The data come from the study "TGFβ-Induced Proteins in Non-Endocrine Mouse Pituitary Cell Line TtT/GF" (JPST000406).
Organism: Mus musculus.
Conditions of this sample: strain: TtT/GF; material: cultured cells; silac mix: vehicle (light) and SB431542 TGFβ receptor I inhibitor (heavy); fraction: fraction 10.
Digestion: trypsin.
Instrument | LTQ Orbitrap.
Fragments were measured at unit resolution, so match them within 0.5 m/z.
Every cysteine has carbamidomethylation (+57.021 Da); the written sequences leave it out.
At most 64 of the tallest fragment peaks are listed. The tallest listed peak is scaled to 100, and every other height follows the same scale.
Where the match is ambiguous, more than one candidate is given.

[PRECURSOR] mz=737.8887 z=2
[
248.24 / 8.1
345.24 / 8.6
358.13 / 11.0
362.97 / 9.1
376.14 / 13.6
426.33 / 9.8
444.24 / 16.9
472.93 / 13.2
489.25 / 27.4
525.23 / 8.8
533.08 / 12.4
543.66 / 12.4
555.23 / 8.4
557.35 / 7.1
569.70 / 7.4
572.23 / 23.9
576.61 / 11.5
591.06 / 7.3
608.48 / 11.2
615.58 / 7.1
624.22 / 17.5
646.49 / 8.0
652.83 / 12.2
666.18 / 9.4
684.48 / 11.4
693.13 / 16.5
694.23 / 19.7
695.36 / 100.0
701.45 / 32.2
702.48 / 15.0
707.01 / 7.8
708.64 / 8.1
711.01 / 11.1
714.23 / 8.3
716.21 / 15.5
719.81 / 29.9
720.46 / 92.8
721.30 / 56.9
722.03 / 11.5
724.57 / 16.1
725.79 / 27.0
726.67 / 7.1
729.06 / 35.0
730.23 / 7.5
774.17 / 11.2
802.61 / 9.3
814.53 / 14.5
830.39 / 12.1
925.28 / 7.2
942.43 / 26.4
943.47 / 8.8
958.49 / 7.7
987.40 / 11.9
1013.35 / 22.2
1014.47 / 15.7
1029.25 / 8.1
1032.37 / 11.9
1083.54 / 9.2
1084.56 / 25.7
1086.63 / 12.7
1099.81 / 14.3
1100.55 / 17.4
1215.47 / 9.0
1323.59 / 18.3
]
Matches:
  VAGYAAQLEQYQK[+6.0201] (firm)
Modifications: a heavy SILAC label on K13 | Elemental formula: C60[13C]6H101N17O21 | Calculated monoisotopic mass: 1473.7559 Da | Error: +4.7 ppm | Share of listed intensity explained: 27% | Backbone bonds with an ion: 7 of 12 | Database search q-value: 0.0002 | Source protein: Alpha-soluble NSF attachment protein (Napa, Q9DB05) | Location: 168-180 | Species: Mus musculus | Neutral mass: 1473.763 Da | Stretches of unproven order: V1-A2, Q10-K13
Fragment ions:
[
248.24 / 8.1 n/a
345.24 / 8.6 n/a
358.13 / 11.0 n/a
362.97 / 9.1 n/a
376.14 / 13.6 n/a
426.33 / 9.8 y3-18
444.24 / 16.9 y3 or b5-18
472.93 / 13.2 n/a
489.25 / 27.4 n/a
525.23 / 8.8 n/a
533.08 / 12.4 b6
543.66 / 12.4 n/a
555.23 / 8.4 y4-17
557.35 / 7.1 n/a
569.70 / 7.4 n/a
572.23 / 23.9 y4
576.61 / 11.5 n/a
591.06 / 7.3 n/a
608.48 / 11.2 n/a
615.58 / 7.1 y10-18^2
624.22 / 17.5 y10^2
646.49 / 8.0 n/a
652.83 / 12.2 y11^2
666.18 / 9.4 n/a
684.48 / 11.4 n/a
693.13 / 16.5 n/a
694.23 / 19.7 n/a
695.36 / 100.0 n/a
701.45 / 32.2 y5
702.48 / 15.0 y5 M+1
707.01 / 7.8 n/a
708.64 / 8.1 n/a
711.01 / 11.1 n/a
714.23 / 8.3 n/a
716.21 / 15.5 n/a
719.81 / 29.9 n/a
720.46 / 92.8 n/a
721.30 / 56.9 n/a
722.03 / 11.5 n/a
724.57 / 16.1 n/a
725.79 / 27.0 n/a
726.67 / 7.1 n/a
729.06 / 35.0 precursor-18^2
730.23 / 7.5 n/a
774.17 / 11.2 n/a
802.61 / 9.3 n/a
814.53 / 14.5 y6
830.39 / 12.1 n/a
925.28 / 7.2 y7-17
942.43 / 26.4 y7
943.47 / 8.8 y7 M+1
958.49 / 7.7 n/a
987.40 / 11.9 n/a
1013.35 / 22.2 y8 or b10-18
1014.47 / 15.7 n/a
1029.25 / 8.1 n/a
1032.37 / 11.9 n/a
1083.54 / 9.2 n/a
1084.56 / 25.7 y9
1086.63 / 12.7 n/a
1099.81 / 14.3 n/a
1100.55 / 17.4 n/a
1215.47 / 9.0 n/a
1323.59 / 18.3 n/a
]